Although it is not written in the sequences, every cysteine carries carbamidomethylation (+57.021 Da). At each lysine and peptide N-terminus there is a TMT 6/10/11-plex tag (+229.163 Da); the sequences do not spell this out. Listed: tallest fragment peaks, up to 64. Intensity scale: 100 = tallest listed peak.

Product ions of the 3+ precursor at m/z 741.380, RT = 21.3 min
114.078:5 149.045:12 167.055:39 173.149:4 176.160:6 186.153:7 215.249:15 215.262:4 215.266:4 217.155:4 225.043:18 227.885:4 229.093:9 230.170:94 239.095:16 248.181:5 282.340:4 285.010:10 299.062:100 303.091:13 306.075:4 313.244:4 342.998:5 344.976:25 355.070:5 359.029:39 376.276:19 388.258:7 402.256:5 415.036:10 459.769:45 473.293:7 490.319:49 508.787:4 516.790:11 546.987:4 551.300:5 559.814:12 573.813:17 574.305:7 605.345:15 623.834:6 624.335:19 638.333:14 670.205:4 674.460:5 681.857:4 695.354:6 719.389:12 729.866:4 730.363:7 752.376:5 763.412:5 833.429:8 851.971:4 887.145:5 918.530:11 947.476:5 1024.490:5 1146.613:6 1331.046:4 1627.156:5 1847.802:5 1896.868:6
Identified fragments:
y1 +K: 376.276
y2 +N: 490.319
y3 +D: 605.345
y4 +N: 719.389
y5 +N: 833.429
y6 +N: 947.476
b2 +SK: 674.460
b3(2+) +E: 402.256
b4 +D: 918.530
b4(2+): 459.769
b5(2+) +N: 516.790
b6 +N: 1146.613
b6(2+): 573.813
b7(2+) +E: 638.333
b8(2+) +N: 695.354
b9(2+) +N: 752.376
y2-NH3: 473.293
whole tag: 230.170
ID: SKEDNNENNNDNK, probability 99%
Modifications: only the fixed ones
Calculated mass: 2221.1180 Da
Cleavages seen: 11 of 12

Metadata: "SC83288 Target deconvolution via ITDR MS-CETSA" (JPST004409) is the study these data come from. Organism: Plasmodium falciparum. Sample conditions: run type: fraction series; material: live cells; treatment: SC83288 dose series and vehicle (DMSO); thermal challenge temperature: 37 °C; TMT channels: 10-point SC83288 concentration range and DMSO; fraction: 8. The protease here was trypsin. Mass spectrometer Q Exactive, fragmentation HCD.